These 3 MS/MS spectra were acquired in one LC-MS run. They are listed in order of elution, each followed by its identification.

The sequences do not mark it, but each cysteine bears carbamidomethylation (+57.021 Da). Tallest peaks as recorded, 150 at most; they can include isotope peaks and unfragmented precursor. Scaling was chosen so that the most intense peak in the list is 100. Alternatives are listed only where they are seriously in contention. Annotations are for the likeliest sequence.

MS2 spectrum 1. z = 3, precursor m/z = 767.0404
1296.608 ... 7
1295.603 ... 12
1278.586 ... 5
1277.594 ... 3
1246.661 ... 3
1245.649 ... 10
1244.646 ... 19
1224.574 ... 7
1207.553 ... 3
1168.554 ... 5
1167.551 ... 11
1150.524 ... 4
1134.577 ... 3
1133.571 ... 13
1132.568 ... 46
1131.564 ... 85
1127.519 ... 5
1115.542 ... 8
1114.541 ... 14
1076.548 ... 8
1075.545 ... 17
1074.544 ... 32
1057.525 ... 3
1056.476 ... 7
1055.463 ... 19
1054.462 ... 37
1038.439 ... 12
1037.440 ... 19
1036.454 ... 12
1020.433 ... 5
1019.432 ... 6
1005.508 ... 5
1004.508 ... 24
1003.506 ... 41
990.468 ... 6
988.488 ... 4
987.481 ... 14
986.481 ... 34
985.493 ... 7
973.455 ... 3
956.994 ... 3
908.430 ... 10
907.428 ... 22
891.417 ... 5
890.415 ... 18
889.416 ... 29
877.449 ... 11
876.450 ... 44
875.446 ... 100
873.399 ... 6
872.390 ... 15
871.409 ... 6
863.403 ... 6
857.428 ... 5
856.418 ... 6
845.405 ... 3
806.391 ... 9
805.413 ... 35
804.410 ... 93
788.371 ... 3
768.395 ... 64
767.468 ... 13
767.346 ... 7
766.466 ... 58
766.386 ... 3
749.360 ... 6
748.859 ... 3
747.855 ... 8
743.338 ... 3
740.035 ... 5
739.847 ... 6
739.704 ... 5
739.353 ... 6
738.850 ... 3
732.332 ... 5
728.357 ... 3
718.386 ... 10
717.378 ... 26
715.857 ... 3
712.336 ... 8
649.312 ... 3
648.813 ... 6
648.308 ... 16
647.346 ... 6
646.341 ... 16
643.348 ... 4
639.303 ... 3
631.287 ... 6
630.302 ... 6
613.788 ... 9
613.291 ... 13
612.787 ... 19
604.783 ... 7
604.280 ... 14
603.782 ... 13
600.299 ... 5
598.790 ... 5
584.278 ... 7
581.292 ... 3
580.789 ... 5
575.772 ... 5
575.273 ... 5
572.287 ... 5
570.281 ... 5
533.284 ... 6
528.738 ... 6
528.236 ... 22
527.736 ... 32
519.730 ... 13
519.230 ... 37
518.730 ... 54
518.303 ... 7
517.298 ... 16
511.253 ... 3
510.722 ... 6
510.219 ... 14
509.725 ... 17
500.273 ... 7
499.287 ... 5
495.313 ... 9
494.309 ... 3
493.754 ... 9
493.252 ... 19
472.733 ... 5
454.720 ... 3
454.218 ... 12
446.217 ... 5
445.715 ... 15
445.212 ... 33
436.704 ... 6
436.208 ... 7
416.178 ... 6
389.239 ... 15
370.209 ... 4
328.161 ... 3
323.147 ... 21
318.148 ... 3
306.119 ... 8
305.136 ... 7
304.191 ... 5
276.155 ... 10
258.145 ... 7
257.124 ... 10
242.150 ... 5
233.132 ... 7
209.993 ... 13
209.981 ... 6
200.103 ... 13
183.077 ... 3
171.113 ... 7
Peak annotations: 171.113: int IG, 200.103: int AQ, 242.150: int QL, 257.124: int GAQ, 258.145: y_2-H2O+, 276.155: y_2+, 305.136: b_3-H2O+, 306.119: b_3-NH3+, 318.148: int M(ox)IG, 323.147: b_3+, 328.161: int GAQA, 370.209: int IGAQ, 389.239: y_3+, 416.178: int SAEQ, 445.212: b_9-H2O++, 445.715: b_9-H2O++ M+1, 446.217: b_9-H2O++ M+2, 454.218: b_9++, 454.720: b_9++ M+1, 493.252: y_9-H2O++, 493.754: y_9-H2O++ M+1, 499.287: y_4-H2O+, 500.273: y_4-NH3+, 517.298: y_4+, 518.303: y_4+ M+1, 518.730: b_10-H2O++, 519.230: b_10-H2O++ M+1, 519.730: b_10-H2O++ M+2, 527.736: b_10++, 528.236: b_10++ M+1, 528.738: b_10++ M+2, 533.284: b_5+, 575.273: b_11-H2O++, 575.772: b_11-H2O++ M+1, 584.278: b_11++, 603.782: b_12-H2O++, 604.280: b_12-NH3++, 604.783: b_12-NH3++ M+1, 612.787: b_12++, 613.291: b_12++ M+1, 613.788: b_12++ M+2, 630.302: b_6-H2O+, 631.287: b_6-NH3+, 639.303: b_13-H2O++, 646.341: y_5+, 647.346: y_5+ M+1, 648.308: b_6+, 649.312: b_6+ M+1, 712.336: b_14++, 717.378: y_6+, 718.386: y_6+ M+1, 732.332: b_7-NH3+, 738.850: b_15-H2O++, 739.353: b_15-H2O++ M+1, 747.855: b_15++, 749.360: b_7+, 788.371: b_8-H2O+, 804.410: y_7+, 805.413: y_7+ M+1, 875.446: y_8+, 876.450: y_8+ M+1, 877.449: y_8+ M+2, 889.416: b_9-H2O+, 890.415: b_9-H2O+ M+1, 891.417: b_9-H2O+ M+2, 907.428: b_9+, 908.430: b_9+ M+1, 985.493: y_9-H2O+, 986.481: y_9-NH3+, 987.481: y_9-NH3+ M+1, 988.488: y_9-NH3+ M+2, 990.468: b_10-CH4SO+, 1003.506: y_9+, 1004.508: y_9+ M+1, 1005.508: y_9+ M+2, 1036.454: b_10-H2O+, 1037.440: b_10-NH3+, 1038.439: b_10-NH3+ M+1, 1054.462: b_10+, 1055.463: b_10+ M+1, 1057.525: y_10-NH3+, 1074.544: y_10+, 1075.545: y_10+ M+1, 1076.548: y_10+ M+2, 1114.541: y_11-NH3+, 1115.542: y_11-NH3+ M+1, 1131.564: y_11+, 1132.568: y_11+ M+1, 1133.571: y_11+ M+2, 1134.577: y_11+ M+3, 1150.524: b_11-NH3+, 1167.551: b_11+, 1168.554: b_11+ M+1, 1207.553: b_12-NH3+, 1224.574: b_12+, 1244.646: y_12+, 1245.649: y_12+ M+1, 1246.661: y_12+ M+2, 1277.594: b_13-H2O+, 1278.586: b_13-NH3+, 1295.603: b_13+, 1296.608: b_13+ M+1
Proposed peptide: QGHPLDTGTM(ox)IGAQASAEQLEK picked at isotope +1
P(correct): 99%
Mods: oxidation on M10
Molecular formula: C95H156N28O36S
Observed mass: 2298.099 Da (M+1 peak)

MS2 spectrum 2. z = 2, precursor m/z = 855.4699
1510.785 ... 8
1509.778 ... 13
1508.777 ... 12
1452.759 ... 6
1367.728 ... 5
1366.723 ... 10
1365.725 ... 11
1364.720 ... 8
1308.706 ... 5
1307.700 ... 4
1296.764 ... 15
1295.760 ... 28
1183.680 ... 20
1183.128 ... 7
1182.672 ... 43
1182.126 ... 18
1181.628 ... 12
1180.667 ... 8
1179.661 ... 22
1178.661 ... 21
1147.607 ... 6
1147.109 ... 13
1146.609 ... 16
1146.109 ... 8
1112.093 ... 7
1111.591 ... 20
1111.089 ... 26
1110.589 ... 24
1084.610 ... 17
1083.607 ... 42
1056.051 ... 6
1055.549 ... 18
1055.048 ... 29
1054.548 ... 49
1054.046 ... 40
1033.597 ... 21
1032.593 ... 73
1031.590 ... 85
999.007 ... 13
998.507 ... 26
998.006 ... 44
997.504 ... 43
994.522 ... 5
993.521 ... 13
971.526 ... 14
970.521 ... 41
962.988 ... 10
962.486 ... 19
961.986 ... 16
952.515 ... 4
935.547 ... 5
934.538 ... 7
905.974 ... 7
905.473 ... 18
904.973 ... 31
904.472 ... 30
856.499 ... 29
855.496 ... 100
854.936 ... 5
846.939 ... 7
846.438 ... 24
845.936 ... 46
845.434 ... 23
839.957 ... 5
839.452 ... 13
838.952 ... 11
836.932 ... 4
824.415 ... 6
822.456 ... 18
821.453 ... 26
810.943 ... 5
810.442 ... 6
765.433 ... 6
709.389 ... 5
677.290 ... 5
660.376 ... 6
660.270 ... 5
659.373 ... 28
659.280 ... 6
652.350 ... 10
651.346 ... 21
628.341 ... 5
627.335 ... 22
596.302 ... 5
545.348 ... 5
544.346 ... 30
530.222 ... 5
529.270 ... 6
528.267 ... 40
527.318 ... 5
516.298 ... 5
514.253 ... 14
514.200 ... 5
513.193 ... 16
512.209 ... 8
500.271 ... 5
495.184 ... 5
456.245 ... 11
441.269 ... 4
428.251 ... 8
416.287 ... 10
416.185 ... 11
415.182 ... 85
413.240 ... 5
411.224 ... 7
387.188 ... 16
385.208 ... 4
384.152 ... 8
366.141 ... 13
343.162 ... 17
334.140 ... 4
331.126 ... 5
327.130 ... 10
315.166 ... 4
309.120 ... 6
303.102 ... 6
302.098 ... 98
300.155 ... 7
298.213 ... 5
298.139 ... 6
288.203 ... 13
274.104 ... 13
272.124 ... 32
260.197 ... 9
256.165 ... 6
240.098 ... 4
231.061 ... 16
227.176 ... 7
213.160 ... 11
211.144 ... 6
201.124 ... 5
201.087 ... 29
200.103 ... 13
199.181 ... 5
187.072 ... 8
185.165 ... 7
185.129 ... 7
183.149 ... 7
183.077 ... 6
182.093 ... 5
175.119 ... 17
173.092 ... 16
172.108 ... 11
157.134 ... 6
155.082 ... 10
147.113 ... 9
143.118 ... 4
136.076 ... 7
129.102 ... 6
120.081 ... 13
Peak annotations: 129.102: y_1-H2O+, 147.113: y_1+, 231.061: b_2+, 260.197: y_2+, 274.104: a_3+, 298.213: int AII, 300.155: int DAI, 302.098: b_3+, 303.102: b_3+ M+1, 343.162: int VN(deam)Q, 387.188: a_4+, 413.240: int DAII, 415.182: b_4+, 416.185: b_4+ M+1, 416.287: y_4+, 428.251: y_8++, 441.269: int IVLD, 500.271: a_5+, 527.318: y_5-NH3+, 528.267: b_5+, 529.270: b_5+ M+1, 544.346: y_5+, 545.348: y_5+ M+1, 596.302: int PVN(deam)QGV, 627.335: b_6+, 628.341: b_6+ M+1, 659.373: y_6+, 660.376: y_6+ M+1, 970.521: y_9+, 971.526: y_9+ M+1, 1083.607: y_10+, 1084.610: y_10+ M+1, 1182.672: y_11+, 1183.680: y_11+ M+1, 1295.760: y_12+, 1296.764: y_12+ M+1
Proposed peptide: DDAIIVLDPVN(deam)QGVIK
P(correct): 99%
Mods: deamidation on N11
Molecular formula: C76H128N18O26
Observed mass: 1708.925 Da

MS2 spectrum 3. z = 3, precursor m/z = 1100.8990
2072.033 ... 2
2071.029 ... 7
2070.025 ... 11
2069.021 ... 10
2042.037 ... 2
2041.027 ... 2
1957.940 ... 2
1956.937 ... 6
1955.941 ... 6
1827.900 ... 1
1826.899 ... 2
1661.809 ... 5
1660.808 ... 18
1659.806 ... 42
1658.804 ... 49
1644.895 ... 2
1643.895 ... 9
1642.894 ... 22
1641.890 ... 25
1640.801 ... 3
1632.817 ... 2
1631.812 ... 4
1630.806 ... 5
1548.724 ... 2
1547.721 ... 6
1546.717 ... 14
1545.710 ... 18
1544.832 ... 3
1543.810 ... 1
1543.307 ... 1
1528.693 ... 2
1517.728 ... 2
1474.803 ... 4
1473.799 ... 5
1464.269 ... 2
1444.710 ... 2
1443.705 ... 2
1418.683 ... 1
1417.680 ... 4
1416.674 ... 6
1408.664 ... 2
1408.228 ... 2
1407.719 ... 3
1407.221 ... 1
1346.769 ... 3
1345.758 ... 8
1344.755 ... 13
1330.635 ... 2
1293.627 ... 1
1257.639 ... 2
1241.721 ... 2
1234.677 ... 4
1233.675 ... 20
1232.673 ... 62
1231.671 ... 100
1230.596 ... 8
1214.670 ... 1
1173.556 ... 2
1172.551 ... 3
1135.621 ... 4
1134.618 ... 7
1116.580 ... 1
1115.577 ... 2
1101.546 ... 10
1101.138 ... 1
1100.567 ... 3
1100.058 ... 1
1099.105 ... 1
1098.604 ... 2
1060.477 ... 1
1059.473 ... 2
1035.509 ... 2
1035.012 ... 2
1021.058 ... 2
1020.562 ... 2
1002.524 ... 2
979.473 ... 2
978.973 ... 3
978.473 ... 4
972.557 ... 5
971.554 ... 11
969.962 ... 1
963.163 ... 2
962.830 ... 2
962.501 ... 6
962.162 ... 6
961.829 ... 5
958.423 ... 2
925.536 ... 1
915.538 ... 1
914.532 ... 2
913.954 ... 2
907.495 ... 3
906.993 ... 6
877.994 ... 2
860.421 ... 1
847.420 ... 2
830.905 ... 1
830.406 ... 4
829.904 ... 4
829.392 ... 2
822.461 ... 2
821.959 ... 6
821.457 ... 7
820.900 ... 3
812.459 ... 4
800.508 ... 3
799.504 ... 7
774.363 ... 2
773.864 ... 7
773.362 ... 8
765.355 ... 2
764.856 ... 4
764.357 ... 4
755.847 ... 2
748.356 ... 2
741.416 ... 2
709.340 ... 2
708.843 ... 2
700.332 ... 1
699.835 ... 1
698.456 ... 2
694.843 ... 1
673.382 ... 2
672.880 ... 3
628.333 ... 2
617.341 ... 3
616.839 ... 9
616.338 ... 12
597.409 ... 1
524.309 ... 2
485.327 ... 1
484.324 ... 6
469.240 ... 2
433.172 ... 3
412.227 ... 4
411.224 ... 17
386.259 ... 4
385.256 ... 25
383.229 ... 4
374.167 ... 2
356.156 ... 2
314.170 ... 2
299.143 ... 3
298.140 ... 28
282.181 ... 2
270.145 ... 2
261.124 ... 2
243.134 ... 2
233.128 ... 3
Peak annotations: 233.128: int PY-CO, 243.134: int LE, 261.124: int PY, 282.181: int LPA, 298.140: int PAE, 299.143: int PAE M+1, 314.170: int AEL, 356.156: b_4-H2O+, 374.167: b_4+, 385.256: y_3+, 386.259: y_3+ M+1, 411.224: int ELPA, 412.227: int ELPA M+1, 433.172: int PYGD, 469.240: b_5-H2O+, 484.324: y_4+, 485.327: y_4+ M+1, 597.409: y_5+, 616.338: y_11++, 616.839: y_11++ M+1, 617.341: y_11++ M+2, 672.880: y_12++, 673.382: y_12++ M+1, 698.456: y_6+, 699.835: b_12-H2O++, 700.332: b_12-NH3++, 708.843: b_12++, 709.340: b_12++ M+1, 764.357: b_13-H2O++, 764.856: b_13-NH3++, 765.355: b_13-NH3++ M+1, 773.362: b_13++, 773.864: b_13++ M+1, 774.363: b_13++ M+2, 799.504: y_7+, 800.508: y_7+ M+1, 820.900: b_14-H2O++, 829.904: b_14++, 830.406: b_14++ M+1, 830.905: b_14++ M+2, 877.994: y_16++, 913.954: b_16++, 914.532: y_8+, 915.538: y_8+ M+1, 969.962: b_17-NH3++, 971.554: y_9+, 972.557: y_9+ M+1, 978.473: b_17++, 978.973: b_17++ M+1, 979.473: b_17++ M+2, 1035.012: b_18++, 1035.509: b_18++ M+1, 1100.567: parent+++, 1115.577: b_10+, 1116.580: b_10+ M+1, 1134.618: y_10+, 1135.621: y_10+ M+1, 1230.596: b_11+, 1231.671: y_11+, 1232.673: y_11+ M+1, 1233.675: y_11+ M+2, 1234.677: y_11+ M+3, 1344.755: y_12+, 1345.758: y_12+ M+1, 1346.769: y_12+ M+2, 1407.221: y_24++, 1407.719: y_24++ M+1, 1408.228: y_24++ M+2, 1416.674: b_12+, 1417.680: b_12+ M+1, 1418.683: b_12+ M+2, 1473.799: y_13+, 1474.803: y_13+ M+1, 1517.728: a_13+, 1528.693: b_13-NH3+, 1544.832: y_14+, 1545.710: b_13+, 1546.717: b_13+ M+1, 1547.721: b_13+ M+2, 1548.724: b_13+ M+3, 1630.806: a_14+, 1631.812: a_14+ M+1, 1632.817: a_14+ M+2, 1640.801: b_14-H2O+, 1641.890: y_15+, 1642.894: y_15+ M+1, 1643.895: y_15+ M+2, 1644.895: y_15+ M+3, 1658.804: b_14+, 1659.806: b_14+ M+1, 1660.808: b_14+ M+2, 1661.809: b_14+ M+3, 1826.899: b_16+, 1827.900: b_16+ M+1, 1955.941: b_17+, 1956.937: b_17+ M+1, 1957.940: b_17+ M+2, 2041.027: a_18+, 2042.037: a_18+ M+1, 2069.021: b_18+, 2070.025: b_18+ M+1, 2071.029: b_18+ M+2, 2072.033: b_18+ M+3
Proposed peptide: NTGTLTLEREDWELPAELPYGDTTLVPLR picked at isotope +1
P(correct): 99%
Mods: none
Molecular formula: C147H231N37O49
Observed mass: 3299.675 Da (M+1 peak)

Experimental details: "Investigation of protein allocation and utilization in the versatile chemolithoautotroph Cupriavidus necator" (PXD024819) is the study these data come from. Sample organism: Cupriavidus necator H16. Sample details: strain: H16 (DSM 428); genome: GCA_000009285.2; material: whole cells; setting: chemostat steady state; medium: minimal medium, ammonium limitation (fructose carbon source); dilution rate: 0.25 per hour. Enzymatic digestion was performed using trypsin. Spectra were recorded on Q Exactive HF using HCD fragmentation.